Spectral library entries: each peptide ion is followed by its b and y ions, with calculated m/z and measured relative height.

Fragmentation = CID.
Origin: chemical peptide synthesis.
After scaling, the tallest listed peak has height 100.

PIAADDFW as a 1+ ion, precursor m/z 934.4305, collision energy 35
282.181 6 b3
352.166 4 y2
353.218 7 b4
467.193 2 y3
468.245 48 b5
582.219 5 y4
583.272 39 b6
653.257 13 y5
724.294 24 y6
730.341 100 b7
837.378 6 y7

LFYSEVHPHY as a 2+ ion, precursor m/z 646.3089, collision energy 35
261.160 33 b2
319.140 30 y2
416.193 72 y3
424.223 10 b3
434.701 6 y7²⁺
511.255 3 b4
516.233 100 y8²⁺
553.252 28 y4
555.772 24 b9²⁺
589.767 38 y9²⁺
652.320 13 y5
739.366 17 b6
781.363 21 y6
868.395 69 y7
876.425 58 b7
1031.458 100 y8
1110.537 3 b9
1178.526 3 y9

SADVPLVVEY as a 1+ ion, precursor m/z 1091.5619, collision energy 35
373.172 2 b4
410.192 1 y3
509.261 2 y4
583.309 16 b6
682.377 55 b7
719.397 100 y6
781.445 43 b8
818.466 4 y7
910.488 53 b9
933.493 2 y8

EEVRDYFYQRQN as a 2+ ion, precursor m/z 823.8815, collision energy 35
396.680 2 b6²⁺
417.220 7 y3
470.214 1 b7²⁺
514.262 6 b4
545.279 3 y4
551.746 3 b8²⁺
615.775 1 b9²⁺
629.289 29 b5
645.305 3 y9²⁺
693.826 21 b10²⁺
694.839 100 y10²⁺
708.342 13 y5
757.855 28 b11²⁺
759.360 29 y11²⁺
792.352 19 b6
855.411 3 y6
939.421 8 b7
1018.474 24 y7
1102.484 6 b8
1133.501 8 y8
1230.543 13 b9
1289.602 1 y9

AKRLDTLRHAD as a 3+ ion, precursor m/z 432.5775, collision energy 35
134.045 4 y1
205.082 12 y2
292.679 20 b5²⁺
306.167 4 y5²⁺
342.141 6 y3
343.203 6 b6²⁺
356.240 2 b3
356.690 100 y6²⁺
399.745 4 b7²⁺
414.204 11 y7²⁺
469.325 12 b4
470.746 7 y8²⁺
477.796 16 b8²⁺
498.242 17 y4
546.325 69 b9²⁺
548.797 13 y9²⁺
581.844 12 b10²⁺
584.352 59 b5
611.326 7 y5
612.844 7 y10²⁺
712.374 11 y6
798.483 1 b7

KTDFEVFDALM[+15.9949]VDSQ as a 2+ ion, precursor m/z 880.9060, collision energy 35
345.177 3 b3
349.135 10 y3
434.216 2 b7²⁺
448.204 16 y4
491.729 3 b8²⁺
492.245 6 b4
527.248 2 b9²⁺
583.790 3 b10²⁺
595.239 45 y5
621.288 25 b5
657.308 13 b11²⁺
706.842 10 b12²⁺
708.323 33 y6
720.356 100 b6
764.355 23 b13²⁺
779.360 31 y7
807.871 97 b14²⁺
867.425 68 b7
894.387 17 y8
982.452 48 b8
1041.456 78 y9
1053.489 57 b9
1140.524 19 y10
1166.573 99 b10
1269.567 7 y11
1313.608 55 b11
1412.677 66 b12
1416.635 4 y12
1527.704 30 b13
1531.662 3 y13
1614.736 20 b14

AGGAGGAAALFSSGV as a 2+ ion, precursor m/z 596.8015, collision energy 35
175.108 3 y2
257.124 2 b4
262.140 8 y3
314.146 4 b5
349.172 39 y4
371.167 2 b6
442.204 9 b7
496.240 100 y5
513.242 20 b8
584.279 28 b9
609.324 42 y6
680.361 31 y7
697.363 94 b10
751.398 16 y8
822.436 3 y9
844.431 83 b11
879.457 3 y10
931.463 20 b12
936.479 7 y11
1007.516 1 y12
1018.495 15 b13
1075.517 20 b14

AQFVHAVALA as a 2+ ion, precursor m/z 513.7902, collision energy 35
200.103 2 b2
203.139 5 y2
274.176 4 y3
373.245 2 y4
412.724 12 b8²⁺
414.242 3 y8²⁺
444.282 2 y5
446.240 5 b4
469.266 100 b9²⁺
478.272 5 y9²⁺
581.341 2 y6
583.299 2 b5
654.336 4 b6
680.409 2 y7
753.404 14 b7
824.441 25 b8
827.477 7 y8
937.525 2 b9

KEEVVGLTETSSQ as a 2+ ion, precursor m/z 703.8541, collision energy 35
234.108 3 y2
258.145 2 b2
321.140 3 y3
387.187 2 b3
422.188 8 y4
486.256 12 b4
543.787 1 b10²⁺
551.231 9 y5
585.324 40 b5
587.304 1 b11²⁺
630.820 1 b12²⁺
642.346 5 b6
652.278 82 y6
755.430 100 b7
765.362 3 y7
822.384 39 y8
856.477 16 b8
921.452 20 y9
985.520 11 b9
1020.521 3 y10
1086.568 9 b10
1173.600 10 b11
1260.632 12 b12

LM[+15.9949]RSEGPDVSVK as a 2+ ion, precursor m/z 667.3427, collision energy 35
246.181 9 y2
333.213 18 y3
432.282 91 y4
544.756 18 b10²⁺
610.801 9 y11²⁺
633.302 27 b5
644.361 18 y6
701.383 27 y7
902.404 100 b8
1001.472 18 b9
1088.504 18 b10
1187.573 36 b11

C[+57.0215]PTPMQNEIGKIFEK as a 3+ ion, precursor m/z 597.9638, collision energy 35
258.091 9 b2
276.155 4 y2
332.705 4 y5²⁺
359.138 10 b3
361.216 3 y6²⁺
417.758 15 y7²⁺
423.224 6 y3
456.191 1 b4
482.279 3 y8²⁺
536.308 9 y4
539.301 10 y9²⁺
587.232 8 b5
603.330 5 y10²⁺
664.403 3 y5
668.850 16 y11²⁺
685.334 3 b12²⁺
715.290 7 b6
717.376 100 y12²⁺
721.424 26 y6
758.868 11 b13²⁺
767.900 49 y13²⁺
816.427 16 y14²⁺
823.389 8 b14²⁺
829.333 4 b7
834.508 14 y7
958.376 7 b8
963.551 2 y8
1071.460 2 b9
1077.594 2 y9

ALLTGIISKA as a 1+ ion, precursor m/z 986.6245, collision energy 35
298.213 2 b3
305.182 2 y3
399.260 3 b4
418.266 17 y4
456.282 35 b5
531.350 4 y5
569.366 100 b6
588.372 14 y6
682.450 47 b7
689.419 21 y7
769.482 27 b8
802.503 17 y8
897.577 31 b9
915.587 13 y9